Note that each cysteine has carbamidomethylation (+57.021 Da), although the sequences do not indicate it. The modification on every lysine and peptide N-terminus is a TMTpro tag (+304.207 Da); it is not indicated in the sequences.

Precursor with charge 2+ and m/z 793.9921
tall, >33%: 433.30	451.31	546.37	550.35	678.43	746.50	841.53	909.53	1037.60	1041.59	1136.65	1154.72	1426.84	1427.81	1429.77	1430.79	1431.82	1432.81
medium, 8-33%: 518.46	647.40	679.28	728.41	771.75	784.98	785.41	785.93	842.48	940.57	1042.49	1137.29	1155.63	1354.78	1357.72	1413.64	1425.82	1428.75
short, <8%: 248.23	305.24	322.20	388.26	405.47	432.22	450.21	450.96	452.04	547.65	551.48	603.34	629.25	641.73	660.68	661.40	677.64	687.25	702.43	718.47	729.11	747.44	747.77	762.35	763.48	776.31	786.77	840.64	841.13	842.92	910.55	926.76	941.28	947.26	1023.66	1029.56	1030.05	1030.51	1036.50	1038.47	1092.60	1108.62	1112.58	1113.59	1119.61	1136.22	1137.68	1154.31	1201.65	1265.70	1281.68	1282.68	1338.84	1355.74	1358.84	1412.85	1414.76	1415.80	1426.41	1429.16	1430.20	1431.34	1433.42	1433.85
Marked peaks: 433.30 [b1] | 451.31 [y1] | 518.46 [a2] | 546.37 [b2] | 550.35 [y2] | 551.48 [y2 isotope] | 647.40 [b3] | 661.40 [y3-NH3] | 678.43 [y3] | 679.28 [y3 isotope] | 718.47 [a4] | 728.41 [b4-H2O] | 746.50 [b4] | 747.44 [b4 isotope] | 785.41 [parent-H2O 2+] | 841.53 [y4] | 842.48 [y4 isotope] | 909.53 [b5] | 910.55 [b5 isotope] | 940.57 [y5] | 1023.66 [y6-H2O] | 1037.60 [b6] | 1038.47 [b6 isotope] | 1041.59 [y6] | 1042.49 [y6 isotope] | 1108.62 [a7] | 1119.61 [b7-NH3] | 1136.65 [b7] | 1154.72 [y7] | 1155.63 [y7 isotope]
Leading candidate: QLTVYQVK (confidence 0.99)
Modified residues: only the fixed ones
Chemical formula: C61[13C]14H125N13[15N]4O19
Calculated mass: 1585.9689 Da
Explained intensity: 55%
Bonds covered: 7 of 7
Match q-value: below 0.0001
Source protein: Branched-chain amino acid ABC transporter, amino acid-binding protein (KY5_1964, A0A291Q5U5)

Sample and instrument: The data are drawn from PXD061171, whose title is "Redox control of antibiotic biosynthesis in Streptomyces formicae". Source organism: Streptomyces formicae. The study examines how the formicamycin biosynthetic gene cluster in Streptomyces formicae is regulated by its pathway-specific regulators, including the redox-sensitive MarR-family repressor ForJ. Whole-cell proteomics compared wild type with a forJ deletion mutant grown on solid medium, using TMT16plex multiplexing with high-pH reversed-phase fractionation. Proteolytic enzyme: trypsin. The instrument in this experiment was Orbitrap Eclipse; ions were fragmented by CID. Low-resolution MS/MS; allow 0.5 m/z on fragment masses.